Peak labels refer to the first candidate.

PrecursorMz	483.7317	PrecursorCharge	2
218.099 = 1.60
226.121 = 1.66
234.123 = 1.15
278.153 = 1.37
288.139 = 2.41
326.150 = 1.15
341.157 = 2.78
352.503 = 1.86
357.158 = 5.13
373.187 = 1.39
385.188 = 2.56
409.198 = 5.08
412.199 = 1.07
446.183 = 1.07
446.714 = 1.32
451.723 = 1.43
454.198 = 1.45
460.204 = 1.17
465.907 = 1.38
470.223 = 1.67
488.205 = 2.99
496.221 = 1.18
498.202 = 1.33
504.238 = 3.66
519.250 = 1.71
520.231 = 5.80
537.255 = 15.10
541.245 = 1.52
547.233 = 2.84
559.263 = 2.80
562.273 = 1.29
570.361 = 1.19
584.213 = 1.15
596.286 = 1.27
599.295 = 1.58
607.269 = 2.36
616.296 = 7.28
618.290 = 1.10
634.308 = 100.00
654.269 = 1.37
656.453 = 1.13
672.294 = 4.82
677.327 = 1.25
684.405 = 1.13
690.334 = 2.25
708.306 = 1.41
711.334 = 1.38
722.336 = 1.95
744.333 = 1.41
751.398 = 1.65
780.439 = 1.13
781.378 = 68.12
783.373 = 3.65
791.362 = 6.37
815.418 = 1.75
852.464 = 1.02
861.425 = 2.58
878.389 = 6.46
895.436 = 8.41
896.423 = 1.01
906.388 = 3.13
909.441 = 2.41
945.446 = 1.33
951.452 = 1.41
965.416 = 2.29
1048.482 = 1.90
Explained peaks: int. PQ (226.121), y2 (278.153), int. PQM (357.158), int. FPQ (373.187), y3 (409.198), b4-H2O (412.199), int. PQMM (488.205), y4-NH3 (520.231), y4 (537.255), b5-NH3 (541.245), y5 (634.308), y6 (781.378), y7-NH3 (878.389)
Proposed sequence: ANFPQMMK
Chance of being right: 99%
Not ruled out: -
Explained intensity: 66%
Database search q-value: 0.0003
Precursor neutral mass: 965.449 Da
Residues the ladder does not order: A1-N2, M7-K8

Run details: Organism(s): Phytophthora nicotianae. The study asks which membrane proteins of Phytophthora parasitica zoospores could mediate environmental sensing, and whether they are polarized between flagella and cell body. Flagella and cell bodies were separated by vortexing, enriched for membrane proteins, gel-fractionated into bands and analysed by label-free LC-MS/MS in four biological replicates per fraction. Conditions of this sample: material: zoospore flagella membrane fraction; time: zoospore stage; medium: V8 liquid medium, then 2% water agar for 7 days, zoospores released in water; extract: membrane-enriched (Mem-PER), SDS-PAGE gel band in-gel tryptic digest. Cleavage enzyme: trypsin. The instrument was timsTOF Pro.